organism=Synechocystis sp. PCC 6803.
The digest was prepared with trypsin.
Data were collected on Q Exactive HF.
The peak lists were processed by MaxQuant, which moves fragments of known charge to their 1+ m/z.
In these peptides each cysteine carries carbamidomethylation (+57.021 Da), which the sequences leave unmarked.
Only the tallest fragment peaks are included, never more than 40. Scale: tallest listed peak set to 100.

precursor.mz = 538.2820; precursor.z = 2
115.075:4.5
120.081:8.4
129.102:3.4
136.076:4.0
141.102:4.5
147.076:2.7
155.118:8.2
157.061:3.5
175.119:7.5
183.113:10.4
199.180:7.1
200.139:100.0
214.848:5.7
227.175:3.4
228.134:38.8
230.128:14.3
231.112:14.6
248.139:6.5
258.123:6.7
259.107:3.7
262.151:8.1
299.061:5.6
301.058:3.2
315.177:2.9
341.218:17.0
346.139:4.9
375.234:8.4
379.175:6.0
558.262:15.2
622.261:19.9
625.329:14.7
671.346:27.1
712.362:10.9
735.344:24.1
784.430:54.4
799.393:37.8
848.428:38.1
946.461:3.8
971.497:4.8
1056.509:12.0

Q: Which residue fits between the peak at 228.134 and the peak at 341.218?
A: Delta = 113.084; match: leucine or isoleucine (L/I) (residue mass 113.084).

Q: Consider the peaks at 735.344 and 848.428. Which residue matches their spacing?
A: Gap of 113.084 observed, consistent with residue mass 113.084 for leucine or isoleucine (L/I).

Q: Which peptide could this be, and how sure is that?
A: NILLNEGM[+15.9949]R - 99%

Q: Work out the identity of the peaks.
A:
200.14 → a2
784.43 → y7-CH4SO
228.13 → b2
848.43 → y7
671.35 → y6-CH4SO
735.34 → y6
622.26 → y5
341.22 → b3
558.26 → y5-CH4SO
175.12 → y1
199.18 → internal IL-CO
379.18 → y3
227.18 → internal IL
315.18 → y3-CH4SO

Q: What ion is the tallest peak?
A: That peak, m/z 200.139, is a2: the first 2 residues (NI), charge 1+, minus CO.

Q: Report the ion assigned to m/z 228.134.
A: You are looking at b2 at m/z 228.134, which corresponds to the first 2 residues (NI), charge 1+.

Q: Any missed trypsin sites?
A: No, none.